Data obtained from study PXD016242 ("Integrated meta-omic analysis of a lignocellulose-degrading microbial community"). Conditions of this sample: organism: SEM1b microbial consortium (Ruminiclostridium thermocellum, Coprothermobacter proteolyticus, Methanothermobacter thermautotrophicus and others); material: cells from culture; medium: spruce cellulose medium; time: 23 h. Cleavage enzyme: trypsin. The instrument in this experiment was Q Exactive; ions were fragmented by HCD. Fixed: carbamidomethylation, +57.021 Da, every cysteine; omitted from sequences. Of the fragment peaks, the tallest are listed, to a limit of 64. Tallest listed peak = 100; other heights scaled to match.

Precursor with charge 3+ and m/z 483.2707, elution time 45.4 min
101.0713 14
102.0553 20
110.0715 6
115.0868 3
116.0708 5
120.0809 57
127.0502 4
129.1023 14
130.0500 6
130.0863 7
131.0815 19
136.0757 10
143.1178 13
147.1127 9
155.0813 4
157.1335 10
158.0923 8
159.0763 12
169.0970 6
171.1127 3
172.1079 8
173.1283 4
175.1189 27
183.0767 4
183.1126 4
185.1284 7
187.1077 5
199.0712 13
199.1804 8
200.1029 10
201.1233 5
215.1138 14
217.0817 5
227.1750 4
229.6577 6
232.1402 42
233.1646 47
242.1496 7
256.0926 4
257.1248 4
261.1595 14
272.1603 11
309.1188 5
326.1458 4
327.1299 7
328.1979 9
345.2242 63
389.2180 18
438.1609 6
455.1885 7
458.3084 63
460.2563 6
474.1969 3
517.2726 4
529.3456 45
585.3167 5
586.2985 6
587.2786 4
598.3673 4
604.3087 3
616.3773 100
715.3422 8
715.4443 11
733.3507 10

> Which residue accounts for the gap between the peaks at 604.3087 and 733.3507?
The gap equals 129.0420 and corresponds to glutamate (E), which has a residue mass of 129.0426.

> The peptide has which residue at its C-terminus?
The residue is arginine (R).

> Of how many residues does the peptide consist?
A total of 14 residues.

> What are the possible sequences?
FIQAGSEVSALLGR
P(correct): 99%

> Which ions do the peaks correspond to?
616.38 y6
458.31 y4
345.22 y3
120.08 Imm-F
233.16 a2
529.35 y5
232.14 y2
175.12 y1
102.06 Imm-E
131.08 internal SA-28
389.22 b3
261.16 b2
215.11 y2-17
101.07 Imm-Q
199.07 internal SE-18
143.12 internal LG-28
159.08 internal SA
715.44 y7
272.16 internal SAL
200.10 internal QA
157.13 internal AL-28
733.35 b7
328.20 y3-17
715.34 b7-18
199.18 internal LL-28
158.09 y1-17
172.11 internal QA-28
242.15 internal IQ
185.13 internal AL
460.26 b4
169.10 internal VS-18
229.66 y4^2+
586.30 b6-18
585.32 y12-18^2+
187.11 internal VS
217.08 internal SE
598.37 y6-18
517.27 b5
257.12 internal QAG
587.28 b6-17
227.18 internal LL
604.31 b6
171.11 internal LG

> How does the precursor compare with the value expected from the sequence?
With a calculated m/z of 483.2683, the error comes to +5.0 ppm.

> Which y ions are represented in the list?
y1, y2, y3, y4, y5, y6 and y7.

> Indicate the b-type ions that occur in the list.
b2, b3, b4, b5, b6 and b7.

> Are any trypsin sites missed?
There are none.